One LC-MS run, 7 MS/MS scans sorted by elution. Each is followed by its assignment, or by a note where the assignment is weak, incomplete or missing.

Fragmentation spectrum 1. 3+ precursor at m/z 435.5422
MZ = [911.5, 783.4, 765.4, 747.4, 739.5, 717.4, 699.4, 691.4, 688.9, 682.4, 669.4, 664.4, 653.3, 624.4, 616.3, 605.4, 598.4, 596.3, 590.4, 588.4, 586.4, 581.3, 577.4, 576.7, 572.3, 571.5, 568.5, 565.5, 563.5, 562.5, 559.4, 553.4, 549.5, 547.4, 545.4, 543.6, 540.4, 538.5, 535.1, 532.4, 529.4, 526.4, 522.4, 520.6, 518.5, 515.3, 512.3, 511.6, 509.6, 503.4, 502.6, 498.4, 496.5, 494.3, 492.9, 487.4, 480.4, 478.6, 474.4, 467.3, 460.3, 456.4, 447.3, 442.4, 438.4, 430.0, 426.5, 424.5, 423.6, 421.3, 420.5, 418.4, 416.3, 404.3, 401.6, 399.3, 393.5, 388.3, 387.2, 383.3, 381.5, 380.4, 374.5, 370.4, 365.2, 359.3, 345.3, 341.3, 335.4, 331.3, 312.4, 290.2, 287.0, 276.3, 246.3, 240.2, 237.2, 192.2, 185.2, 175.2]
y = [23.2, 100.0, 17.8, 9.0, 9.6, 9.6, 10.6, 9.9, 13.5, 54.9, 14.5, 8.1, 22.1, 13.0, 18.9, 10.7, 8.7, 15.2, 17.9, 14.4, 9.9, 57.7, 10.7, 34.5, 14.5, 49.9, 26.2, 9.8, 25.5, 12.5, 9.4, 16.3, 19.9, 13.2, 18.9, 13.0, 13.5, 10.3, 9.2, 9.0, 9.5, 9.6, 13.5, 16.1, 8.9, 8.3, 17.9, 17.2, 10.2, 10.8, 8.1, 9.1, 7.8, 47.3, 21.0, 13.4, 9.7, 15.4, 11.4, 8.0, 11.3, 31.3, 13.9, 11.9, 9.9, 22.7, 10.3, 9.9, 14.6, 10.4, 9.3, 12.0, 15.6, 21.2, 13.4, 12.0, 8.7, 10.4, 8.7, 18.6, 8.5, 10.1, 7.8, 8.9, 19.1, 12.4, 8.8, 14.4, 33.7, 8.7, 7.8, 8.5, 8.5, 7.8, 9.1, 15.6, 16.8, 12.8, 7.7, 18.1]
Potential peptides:
1. YTEKTTSGFDR: very strong, 98%
Share of listed intensity explained: 25%
Backbone bonds with an ion: 8 of 10
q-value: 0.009
Fragment assignments: 175.2 [y1]; 290.2 [y2]; 312.4 [b5^2+]; 456.4 [y8^2+]; 494.3 [y4]; 571.5 [y10^2+]; 581.3 [y5]; 682.4 [y6]; 783.4 [y7]; 911.5 [y8]

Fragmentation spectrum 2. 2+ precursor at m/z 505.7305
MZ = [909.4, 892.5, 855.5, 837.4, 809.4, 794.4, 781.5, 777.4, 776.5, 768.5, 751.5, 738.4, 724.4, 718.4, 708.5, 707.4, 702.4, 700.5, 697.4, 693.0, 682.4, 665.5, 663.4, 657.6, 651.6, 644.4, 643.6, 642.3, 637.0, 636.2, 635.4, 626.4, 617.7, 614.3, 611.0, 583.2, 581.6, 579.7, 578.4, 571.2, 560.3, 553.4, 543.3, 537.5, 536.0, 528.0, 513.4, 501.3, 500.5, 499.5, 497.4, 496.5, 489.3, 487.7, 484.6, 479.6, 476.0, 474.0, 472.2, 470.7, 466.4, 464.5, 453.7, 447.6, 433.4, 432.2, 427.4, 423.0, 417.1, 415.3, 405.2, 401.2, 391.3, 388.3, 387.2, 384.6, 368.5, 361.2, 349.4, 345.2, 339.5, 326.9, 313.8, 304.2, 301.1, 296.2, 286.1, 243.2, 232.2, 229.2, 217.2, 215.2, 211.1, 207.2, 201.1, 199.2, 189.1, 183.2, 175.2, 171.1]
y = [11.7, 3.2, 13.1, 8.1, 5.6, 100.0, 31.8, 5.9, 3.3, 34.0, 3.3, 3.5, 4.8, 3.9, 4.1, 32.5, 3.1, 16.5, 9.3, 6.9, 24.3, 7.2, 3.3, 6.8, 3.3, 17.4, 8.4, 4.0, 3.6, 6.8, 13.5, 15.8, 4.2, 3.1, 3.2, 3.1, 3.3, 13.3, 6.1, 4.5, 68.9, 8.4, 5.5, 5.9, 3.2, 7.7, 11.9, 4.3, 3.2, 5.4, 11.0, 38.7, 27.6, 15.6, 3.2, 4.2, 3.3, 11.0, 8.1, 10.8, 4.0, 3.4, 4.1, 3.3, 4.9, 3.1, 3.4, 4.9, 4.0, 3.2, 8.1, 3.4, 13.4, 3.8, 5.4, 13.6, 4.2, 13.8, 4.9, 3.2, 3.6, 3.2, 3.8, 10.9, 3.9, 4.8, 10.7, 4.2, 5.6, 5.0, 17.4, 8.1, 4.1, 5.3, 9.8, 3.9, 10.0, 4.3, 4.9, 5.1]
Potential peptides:
1. TDSFAQEGR: very strong, 99%
Share of listed intensity explained: 40%
Backbone bonds with an ion: 8 of 8
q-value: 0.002
Fragment assignments: 175.2 [y1]; 189.1 [a2]; 215.2 [y2-NH3]; 217.2 [b2]; 232.2 [y2]; 286.1 [b3-H2O]; 304.2 [b3]; 361.2 [y3]; 472.2 [y4-NH3]; 489.3 [y4]; 496.5 [prec-H2O^2+]; 543.3 [y5-NH3]; 560.3 [y5]; 707.4 [y6]; 708.5 [y6 iso1]; 777.4 [y7-NH3]; 794.4 [y7]; 892.5 [y8-NH3]; 909.4 [y8]

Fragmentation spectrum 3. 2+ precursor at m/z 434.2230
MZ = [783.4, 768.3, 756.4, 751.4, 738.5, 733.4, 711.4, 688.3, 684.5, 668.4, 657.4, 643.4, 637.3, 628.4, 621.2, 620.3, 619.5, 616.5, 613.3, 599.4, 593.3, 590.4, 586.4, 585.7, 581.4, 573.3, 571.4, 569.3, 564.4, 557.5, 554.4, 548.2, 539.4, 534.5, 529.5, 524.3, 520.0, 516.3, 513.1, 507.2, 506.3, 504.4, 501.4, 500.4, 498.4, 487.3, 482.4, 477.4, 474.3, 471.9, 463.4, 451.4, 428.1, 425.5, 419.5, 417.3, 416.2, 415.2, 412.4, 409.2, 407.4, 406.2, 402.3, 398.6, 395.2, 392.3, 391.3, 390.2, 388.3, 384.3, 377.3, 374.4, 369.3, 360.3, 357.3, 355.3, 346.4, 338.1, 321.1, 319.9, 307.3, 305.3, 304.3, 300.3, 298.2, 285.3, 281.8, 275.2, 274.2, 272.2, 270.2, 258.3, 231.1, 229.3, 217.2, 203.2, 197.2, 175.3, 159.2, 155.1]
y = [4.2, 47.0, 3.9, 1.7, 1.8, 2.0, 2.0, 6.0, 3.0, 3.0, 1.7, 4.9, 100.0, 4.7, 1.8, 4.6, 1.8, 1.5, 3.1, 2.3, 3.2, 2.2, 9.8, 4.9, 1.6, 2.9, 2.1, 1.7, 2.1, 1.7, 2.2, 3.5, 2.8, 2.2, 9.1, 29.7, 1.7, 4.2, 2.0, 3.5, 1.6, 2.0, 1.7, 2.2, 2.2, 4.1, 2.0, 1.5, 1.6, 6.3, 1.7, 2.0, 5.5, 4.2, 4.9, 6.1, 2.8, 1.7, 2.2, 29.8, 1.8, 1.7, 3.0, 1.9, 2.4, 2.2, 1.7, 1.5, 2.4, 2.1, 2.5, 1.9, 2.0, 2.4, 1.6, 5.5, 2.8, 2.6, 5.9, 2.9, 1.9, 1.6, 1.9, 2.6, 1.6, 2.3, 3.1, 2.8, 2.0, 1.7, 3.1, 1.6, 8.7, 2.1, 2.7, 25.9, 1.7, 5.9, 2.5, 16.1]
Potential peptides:
1. VMLDAYR: strong, 95%
Share of listed intensity explained: 51%
Backbone bonds with an ion: 6 of 6
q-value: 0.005
Fragment assignments: 175.3 [y1]; 203.2 [a2]; 231.1 [b2]; 321.1 [y2-NH3]; 338.1 [y2]; 409.2 [y3]; 507.2 [y4-NH3]; 524.3 [y4]; 620.3 [y5-NH3]; 621.2 [y5-NH3 iso1]; 637.3 [y5]; 768.3 [y6]

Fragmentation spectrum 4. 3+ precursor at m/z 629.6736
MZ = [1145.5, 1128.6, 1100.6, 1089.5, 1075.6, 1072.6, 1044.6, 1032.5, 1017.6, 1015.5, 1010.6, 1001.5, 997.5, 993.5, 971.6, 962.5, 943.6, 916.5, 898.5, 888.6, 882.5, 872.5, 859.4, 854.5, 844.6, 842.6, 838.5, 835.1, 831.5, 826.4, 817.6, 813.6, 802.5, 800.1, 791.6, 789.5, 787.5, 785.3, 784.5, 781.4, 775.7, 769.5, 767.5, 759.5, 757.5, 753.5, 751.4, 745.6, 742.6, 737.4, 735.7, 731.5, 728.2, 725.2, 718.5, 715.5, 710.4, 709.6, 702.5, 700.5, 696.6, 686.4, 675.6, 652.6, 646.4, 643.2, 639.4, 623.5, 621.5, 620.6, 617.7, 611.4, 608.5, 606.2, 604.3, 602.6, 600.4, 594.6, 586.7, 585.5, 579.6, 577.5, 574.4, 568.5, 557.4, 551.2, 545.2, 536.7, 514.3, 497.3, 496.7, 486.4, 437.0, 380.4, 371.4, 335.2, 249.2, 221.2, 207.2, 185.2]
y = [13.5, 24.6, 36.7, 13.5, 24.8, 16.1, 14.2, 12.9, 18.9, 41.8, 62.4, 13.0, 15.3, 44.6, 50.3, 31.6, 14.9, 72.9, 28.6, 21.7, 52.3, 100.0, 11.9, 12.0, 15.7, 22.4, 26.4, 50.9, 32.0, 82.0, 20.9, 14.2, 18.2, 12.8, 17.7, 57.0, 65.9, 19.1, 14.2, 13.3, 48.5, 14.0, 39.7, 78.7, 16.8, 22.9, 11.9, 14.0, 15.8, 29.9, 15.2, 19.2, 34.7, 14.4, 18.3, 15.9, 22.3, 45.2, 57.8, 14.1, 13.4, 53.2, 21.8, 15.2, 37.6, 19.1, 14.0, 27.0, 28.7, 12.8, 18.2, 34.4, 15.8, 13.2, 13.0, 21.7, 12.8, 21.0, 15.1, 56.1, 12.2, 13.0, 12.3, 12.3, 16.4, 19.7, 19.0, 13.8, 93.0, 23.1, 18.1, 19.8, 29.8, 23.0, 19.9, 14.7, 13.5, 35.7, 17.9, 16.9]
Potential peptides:
1. RYPQTILVETTAPNQR: very strong, 99%
Share of listed intensity explained: 33%
Backbone bonds with an ion: 8 of 15
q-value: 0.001
Fragment assignments: 380.4 [b6^2+]; 437.0 [b7^2+]; 486.4 [b8^2+]; 497.3 [y4-NH3]; 514.3 [y4]; 585.5 [y5]; 586.7 [y5 iso1]; 621.5 [y11^2+]; 646.4 [b5]; 686.4 [y6]; 731.5 [a6]; 759.5 [b6]; 769.5 [y7-H2O]; 787.5 [y7]; 854.5 [b7-H2O]; 872.5 [b7]; 916.5 [y8]; 971.6 [b8]; 1015.5 [y9]; 1100.6 [b9]; 1128.6 [y10]

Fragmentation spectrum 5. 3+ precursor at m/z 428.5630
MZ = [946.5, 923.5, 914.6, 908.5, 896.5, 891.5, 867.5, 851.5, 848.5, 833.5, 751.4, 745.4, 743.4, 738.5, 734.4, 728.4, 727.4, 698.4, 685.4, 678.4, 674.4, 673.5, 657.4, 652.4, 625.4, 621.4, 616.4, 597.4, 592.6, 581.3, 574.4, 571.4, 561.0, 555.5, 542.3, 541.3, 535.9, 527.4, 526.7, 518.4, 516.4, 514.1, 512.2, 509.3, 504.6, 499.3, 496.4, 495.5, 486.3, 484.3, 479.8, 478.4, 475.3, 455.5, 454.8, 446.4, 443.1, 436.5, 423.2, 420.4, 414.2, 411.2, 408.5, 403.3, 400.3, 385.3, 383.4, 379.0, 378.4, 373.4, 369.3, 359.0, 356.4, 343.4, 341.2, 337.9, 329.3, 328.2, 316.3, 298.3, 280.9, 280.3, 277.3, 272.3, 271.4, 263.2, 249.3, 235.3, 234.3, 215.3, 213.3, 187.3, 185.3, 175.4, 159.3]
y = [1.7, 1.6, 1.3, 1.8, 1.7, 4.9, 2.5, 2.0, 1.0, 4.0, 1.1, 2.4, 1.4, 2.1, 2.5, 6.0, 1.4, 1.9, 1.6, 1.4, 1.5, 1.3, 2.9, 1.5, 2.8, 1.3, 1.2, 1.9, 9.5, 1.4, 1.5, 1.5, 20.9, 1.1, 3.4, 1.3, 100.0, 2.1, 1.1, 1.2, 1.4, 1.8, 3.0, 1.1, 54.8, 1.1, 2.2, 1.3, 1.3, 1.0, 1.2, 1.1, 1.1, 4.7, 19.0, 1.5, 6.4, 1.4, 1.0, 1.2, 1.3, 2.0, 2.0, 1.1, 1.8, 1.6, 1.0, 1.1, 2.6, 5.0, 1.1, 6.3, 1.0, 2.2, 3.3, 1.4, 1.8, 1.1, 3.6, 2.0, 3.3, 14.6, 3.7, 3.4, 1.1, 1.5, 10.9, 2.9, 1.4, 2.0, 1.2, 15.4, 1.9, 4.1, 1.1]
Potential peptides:
1. YLVYADLRDR: very strong, 99%
Share of listed intensity explained: 35%
Backbone bonds with an ion: 5 of 9
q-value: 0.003
Fragment assignments: 249.3 [y6^3+ or a2]; 277.3 [b2]; 280.3 [y4^2+]; 373.4 [y6^2+]; 454.8 [y7^2+]; 504.6 [y8^2+]; 542.3 [y4-NH3]; 561.0 [y9^2+]; 657.4 [y5-NH3]; 728.4 [y6-NH3]; 745.4 [y6]; 891.5 [y7-NH3]

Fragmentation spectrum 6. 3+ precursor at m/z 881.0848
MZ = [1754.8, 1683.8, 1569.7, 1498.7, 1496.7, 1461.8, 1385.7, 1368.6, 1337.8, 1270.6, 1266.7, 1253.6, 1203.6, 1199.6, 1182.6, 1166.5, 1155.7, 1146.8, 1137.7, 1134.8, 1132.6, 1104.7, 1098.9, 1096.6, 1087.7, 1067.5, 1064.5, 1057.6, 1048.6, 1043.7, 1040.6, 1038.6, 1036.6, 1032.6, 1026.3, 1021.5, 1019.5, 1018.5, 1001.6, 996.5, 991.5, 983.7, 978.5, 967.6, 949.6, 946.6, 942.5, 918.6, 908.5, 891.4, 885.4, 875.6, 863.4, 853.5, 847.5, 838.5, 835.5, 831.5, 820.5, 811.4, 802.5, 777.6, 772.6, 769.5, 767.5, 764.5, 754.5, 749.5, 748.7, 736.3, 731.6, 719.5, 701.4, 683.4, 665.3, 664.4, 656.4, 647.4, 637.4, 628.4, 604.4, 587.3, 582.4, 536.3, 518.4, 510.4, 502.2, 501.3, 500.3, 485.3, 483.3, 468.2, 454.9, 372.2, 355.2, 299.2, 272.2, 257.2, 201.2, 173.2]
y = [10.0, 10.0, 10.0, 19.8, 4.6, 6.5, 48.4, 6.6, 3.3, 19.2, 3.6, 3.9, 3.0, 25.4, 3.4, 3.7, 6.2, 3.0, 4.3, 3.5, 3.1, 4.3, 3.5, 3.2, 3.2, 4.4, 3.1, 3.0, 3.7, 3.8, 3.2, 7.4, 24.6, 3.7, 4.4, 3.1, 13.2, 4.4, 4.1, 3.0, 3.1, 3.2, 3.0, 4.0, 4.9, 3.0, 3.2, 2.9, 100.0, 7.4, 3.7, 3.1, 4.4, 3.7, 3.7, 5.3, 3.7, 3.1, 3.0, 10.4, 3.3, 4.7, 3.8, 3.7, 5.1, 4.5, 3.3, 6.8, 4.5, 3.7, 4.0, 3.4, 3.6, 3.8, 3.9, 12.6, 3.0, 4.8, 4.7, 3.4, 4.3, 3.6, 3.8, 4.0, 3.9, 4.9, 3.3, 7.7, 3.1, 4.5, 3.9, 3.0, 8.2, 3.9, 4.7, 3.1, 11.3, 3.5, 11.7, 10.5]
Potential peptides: no confident match

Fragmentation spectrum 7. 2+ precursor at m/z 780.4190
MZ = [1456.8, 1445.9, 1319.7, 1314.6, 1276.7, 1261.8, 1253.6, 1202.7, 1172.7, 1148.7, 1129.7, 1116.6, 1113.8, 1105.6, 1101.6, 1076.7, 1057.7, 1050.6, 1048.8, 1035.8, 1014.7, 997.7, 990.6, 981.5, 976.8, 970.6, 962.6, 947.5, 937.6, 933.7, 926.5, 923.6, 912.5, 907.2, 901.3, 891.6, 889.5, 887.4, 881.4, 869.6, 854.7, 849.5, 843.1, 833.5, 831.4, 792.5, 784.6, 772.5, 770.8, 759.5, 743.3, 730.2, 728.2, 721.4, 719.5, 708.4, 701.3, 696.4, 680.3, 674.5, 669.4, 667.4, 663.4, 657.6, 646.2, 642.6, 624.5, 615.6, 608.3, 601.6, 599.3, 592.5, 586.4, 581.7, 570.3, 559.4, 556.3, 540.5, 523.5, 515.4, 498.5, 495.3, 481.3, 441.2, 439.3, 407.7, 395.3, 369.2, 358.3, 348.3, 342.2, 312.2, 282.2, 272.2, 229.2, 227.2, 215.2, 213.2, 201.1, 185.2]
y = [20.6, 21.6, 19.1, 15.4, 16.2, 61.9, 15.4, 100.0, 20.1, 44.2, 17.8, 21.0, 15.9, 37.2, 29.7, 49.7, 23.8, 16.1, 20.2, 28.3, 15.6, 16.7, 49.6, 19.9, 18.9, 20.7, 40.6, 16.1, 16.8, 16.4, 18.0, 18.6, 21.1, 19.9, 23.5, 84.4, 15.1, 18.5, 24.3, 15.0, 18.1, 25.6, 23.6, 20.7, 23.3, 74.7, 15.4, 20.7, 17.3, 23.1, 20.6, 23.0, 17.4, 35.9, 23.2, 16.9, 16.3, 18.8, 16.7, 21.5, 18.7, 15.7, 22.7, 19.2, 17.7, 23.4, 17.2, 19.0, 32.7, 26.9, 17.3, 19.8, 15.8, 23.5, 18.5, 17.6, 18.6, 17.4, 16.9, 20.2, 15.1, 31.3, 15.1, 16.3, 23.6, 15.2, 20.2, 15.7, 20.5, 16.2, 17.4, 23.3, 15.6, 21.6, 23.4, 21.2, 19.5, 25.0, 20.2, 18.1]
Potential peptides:
1. IDEPDVVALLFGSGK: very strong, 98%
Share of listed intensity explained: 24%
Backbone bonds with an ion: 10 of 14
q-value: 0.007
Fragment assignments: 201.1 [a2]; 229.2 [b2]; 348.3 [y4]; 358.3 [b3]; 495.3 [y5]; 570.3 [b5]; 608.3 [y6]; 669.4 [b6]; 721.4 [y7]; 792.5 [y8]; 891.6 [y9]; 990.6 [y10]; 1105.6 [y11]; 1202.7 [y12]

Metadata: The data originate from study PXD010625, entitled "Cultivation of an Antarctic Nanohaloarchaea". The study cultivates the Antarctic nanohaloarchaeon Candidatus Nanohaloarchaeum antarcticus and shows it depends on the haloarchaeal host Halorubrum lacusprofundi. Proteomics of an enrichment co-culture rich in the nanohaloarchaeon assessed its metabolic pathways and the very large SPEARE protein. Protein from one culture was separated by gel electrophoresis into molecular-weight slices, and each slice was analysed. Protease for the digest: trypsin. Spectra from Orbitrap Fusion Lumos. Low-resolution MS/MS; allow 0.5 m/z on fragment masses.